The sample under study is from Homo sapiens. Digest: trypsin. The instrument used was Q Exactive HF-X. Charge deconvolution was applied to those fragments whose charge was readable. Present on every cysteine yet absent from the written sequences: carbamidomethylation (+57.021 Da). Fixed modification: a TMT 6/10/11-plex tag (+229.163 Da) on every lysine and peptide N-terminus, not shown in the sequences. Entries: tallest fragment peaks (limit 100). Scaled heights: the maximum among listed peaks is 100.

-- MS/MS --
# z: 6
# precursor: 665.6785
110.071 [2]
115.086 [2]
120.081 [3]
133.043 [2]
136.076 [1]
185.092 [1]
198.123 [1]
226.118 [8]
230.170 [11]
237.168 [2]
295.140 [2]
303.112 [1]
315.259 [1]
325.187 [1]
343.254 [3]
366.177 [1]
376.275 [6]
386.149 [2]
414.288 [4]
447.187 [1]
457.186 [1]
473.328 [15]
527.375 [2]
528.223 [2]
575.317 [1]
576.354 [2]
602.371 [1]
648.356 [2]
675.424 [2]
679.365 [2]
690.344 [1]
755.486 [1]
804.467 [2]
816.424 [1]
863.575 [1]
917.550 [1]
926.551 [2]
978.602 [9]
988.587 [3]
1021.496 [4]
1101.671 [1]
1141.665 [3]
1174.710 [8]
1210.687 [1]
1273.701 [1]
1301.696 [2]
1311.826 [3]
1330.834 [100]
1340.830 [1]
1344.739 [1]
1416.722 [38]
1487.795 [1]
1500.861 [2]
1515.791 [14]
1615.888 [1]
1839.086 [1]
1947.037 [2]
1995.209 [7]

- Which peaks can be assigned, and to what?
  376.275 y_1 +K; 473.328 y_2 +P; 237.168 y_2²⁺; 602.371 y_3 +E; 926.551 y_6 +PQV; 1340.830 y_8 +GK; 1500.861 y_9 +C; 1615.888 y_10 +D; 1947.037 y_13 +PSF; 863.575 b_3 +KLY; 978.602 b_4 +D; 1141.665 b_5 +Y; 1301.696 b_6 +C; 1416.722 b_7 +D; 1515.791 b_8 +V; 1273.701 a_6; 1487.795 a_8; 303.112 internal CAA; 325.187 internal VPQ; 386.149 internal PQC; 447.187 internal PSFD; 457.186 internal PQCA; 528.223 internal PQCAA; 575.317 internal CGK; 690.344 internal DCGK; 120.081 imm. F; 133.043 imm. C(cam); 136.076 imm. Y; 230.170 cleaved tag

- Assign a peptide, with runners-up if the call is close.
  KLYDYCDVPQCAAPSFDCGKPQVEPK 99%